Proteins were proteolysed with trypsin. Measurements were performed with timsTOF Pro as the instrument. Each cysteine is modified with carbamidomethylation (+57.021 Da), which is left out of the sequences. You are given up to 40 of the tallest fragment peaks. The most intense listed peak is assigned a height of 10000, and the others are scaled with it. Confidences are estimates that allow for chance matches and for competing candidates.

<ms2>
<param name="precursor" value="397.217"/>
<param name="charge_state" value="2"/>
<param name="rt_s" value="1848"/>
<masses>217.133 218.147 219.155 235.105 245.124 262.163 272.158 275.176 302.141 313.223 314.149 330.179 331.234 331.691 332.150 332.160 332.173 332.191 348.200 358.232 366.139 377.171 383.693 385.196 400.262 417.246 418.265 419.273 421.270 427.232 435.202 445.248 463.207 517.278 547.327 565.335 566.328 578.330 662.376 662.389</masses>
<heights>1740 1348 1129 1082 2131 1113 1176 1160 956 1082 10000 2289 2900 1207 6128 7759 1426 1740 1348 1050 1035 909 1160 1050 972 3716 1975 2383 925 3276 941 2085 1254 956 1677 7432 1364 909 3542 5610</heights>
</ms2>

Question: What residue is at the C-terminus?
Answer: Lysine, i.e. K.

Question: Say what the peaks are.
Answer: [(314.149, "internal-PFS-H2O"), (332.160, "internal-PFS"), (565.335, "y5"), (662.389, "y6"), (331.234, "y3"), (445.248, "internal-PFSI"), (418.265, "y4"), (547.327, "y5-H2O"), (218.147, "y2"), (463.207, "b4"), (331.691, "y6²⁺"), (272.158, "internal-SIA"), (313.223, "y3-H2O"), (400.262, "y4-H2O"), (435.202, "a4")]

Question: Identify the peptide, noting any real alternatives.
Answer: MPFSIAK, 0.99

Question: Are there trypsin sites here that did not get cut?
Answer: Zero missed sites.

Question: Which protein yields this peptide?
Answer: Transcription termination/antitermination protein NusA (nusA, A0A0H3C3M7), residues 85 to 91.